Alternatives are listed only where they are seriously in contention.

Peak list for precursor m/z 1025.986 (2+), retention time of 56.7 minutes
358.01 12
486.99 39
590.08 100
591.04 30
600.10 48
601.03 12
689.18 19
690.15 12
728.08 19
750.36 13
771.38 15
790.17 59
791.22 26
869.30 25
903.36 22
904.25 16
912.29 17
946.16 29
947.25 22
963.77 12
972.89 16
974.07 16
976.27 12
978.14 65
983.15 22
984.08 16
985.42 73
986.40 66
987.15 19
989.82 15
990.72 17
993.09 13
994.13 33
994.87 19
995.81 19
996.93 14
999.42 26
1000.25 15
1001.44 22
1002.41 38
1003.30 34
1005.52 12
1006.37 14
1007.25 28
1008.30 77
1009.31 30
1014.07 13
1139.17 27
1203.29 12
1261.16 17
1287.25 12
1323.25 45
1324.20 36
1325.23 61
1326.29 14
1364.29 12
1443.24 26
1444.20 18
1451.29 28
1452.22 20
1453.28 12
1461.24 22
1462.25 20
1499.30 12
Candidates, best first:
* DELLESGM(ox)ADALTVSAEQR [99%]
Elemental formula: C83H139N23O35S | Monoisotopic mass: 2049.9525 Da | Backbone bonds with an ion: 6 of 18 | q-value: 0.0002 | Neutral mass: 2049.957 Da | Residues the ladder does not order: D1-L3, L4-E5, S6-A11, S15-R19
Peaks accounted for:
358.01 → b3
590.08 → y5
591.04 → y5 M+1
600.10 → b5
601.03 → b5 M+1
689.18 → y6
790.17 → y7
791.22 → y7 M+1
903.36 → y8
904.25 → y8 M+1

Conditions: Untargeted LC-MS runs of samples labelled Opuntia (prickly pear cactus), in two groups coded E and EndoR that were acquired on different occasions. Proteolytic enzyme: trypsin. Dissociation method: CID. Fragments were measured at unit resolution, so match them within 0.5 m/z.